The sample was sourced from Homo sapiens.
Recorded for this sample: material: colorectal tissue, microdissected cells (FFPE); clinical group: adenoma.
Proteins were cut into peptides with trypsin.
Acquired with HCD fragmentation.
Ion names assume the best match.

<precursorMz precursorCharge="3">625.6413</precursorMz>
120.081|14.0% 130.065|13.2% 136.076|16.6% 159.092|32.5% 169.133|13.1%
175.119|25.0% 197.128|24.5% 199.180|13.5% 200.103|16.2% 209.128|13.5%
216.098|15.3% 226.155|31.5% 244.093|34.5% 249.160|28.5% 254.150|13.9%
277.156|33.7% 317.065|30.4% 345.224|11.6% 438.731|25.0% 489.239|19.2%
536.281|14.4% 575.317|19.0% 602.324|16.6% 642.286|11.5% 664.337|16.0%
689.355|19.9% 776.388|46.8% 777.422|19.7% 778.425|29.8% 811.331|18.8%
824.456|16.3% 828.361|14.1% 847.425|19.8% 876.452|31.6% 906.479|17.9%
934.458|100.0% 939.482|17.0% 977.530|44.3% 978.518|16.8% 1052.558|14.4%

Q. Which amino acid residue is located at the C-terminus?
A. Arginine, written R.

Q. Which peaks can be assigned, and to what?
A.
175.119  y1 +R
489.239  y4 +NEA
602.324  y5 +I
689.355  y6 +S
776.388  y7 +S
847.425  y8 +A
934.458  y9 +S
244.093  b2 +NE
642.286  b6
828.361  b7 +W
811.331  b7-NH3
216.098  a2
159.092  immonium W

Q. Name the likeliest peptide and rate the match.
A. NEINGNWISASSINEAR - 99%

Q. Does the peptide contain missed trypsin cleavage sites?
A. Missed sites: 0.

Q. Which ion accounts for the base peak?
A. m/z 934.458 is due to y9, that is, the last 9 residues (SASSINEAR), charge 1+.

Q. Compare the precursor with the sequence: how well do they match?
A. theoretical_mz=625.6379; error=+5.4 ppm.